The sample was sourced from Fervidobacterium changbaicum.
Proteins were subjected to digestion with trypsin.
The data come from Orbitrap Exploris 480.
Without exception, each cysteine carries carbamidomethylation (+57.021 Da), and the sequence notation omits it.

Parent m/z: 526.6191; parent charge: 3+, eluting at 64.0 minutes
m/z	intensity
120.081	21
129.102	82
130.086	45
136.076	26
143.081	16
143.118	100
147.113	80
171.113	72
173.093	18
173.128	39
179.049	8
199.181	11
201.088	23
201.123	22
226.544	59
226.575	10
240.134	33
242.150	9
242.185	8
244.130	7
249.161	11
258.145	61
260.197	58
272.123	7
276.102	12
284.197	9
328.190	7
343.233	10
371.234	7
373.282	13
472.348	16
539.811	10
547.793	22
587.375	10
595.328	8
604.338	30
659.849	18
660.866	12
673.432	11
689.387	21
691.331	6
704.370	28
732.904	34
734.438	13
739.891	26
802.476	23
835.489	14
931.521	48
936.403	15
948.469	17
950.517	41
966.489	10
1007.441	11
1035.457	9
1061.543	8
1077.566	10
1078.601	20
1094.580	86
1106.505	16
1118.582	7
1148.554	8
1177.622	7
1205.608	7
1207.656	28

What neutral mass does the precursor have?
The m/z less the proton mass (1.00728), all multiplied by 3, is 1576.835 Da.

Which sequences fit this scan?
VAAEEKDTFDVLLK
Certainty: 0.99

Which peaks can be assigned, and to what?
y1	147.113
y2	260.197
y3	373.282
y4	472.348
y5	587.375
y6	734.438
y7	835.489
y8	950.517
y9^2	539.811
y10	1207.656
y10^2	604.338
y12^2	704.370
y13^2	739.891
b2	171.113
b3	242.150
b10	1106.505
y1-H2O	129.102
y1-NH3	130.086
y2-H2O	242.185
y10-H2O^2	595.328
y11-H2O^2	659.849
a2	143.118
AA internal	143.081
AE-CO internal	173.093
AE internal	201.088
EK-H2O internal	240.134
KD internal	244.130
EK internal	258.145
AAE internal	272.123
imm F	120.081

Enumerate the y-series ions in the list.
y1, y2, y3, y4, y5, y6, y7, y8, y9, y10, y12 and y13.

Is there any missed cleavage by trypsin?
1, C-terminal to K6.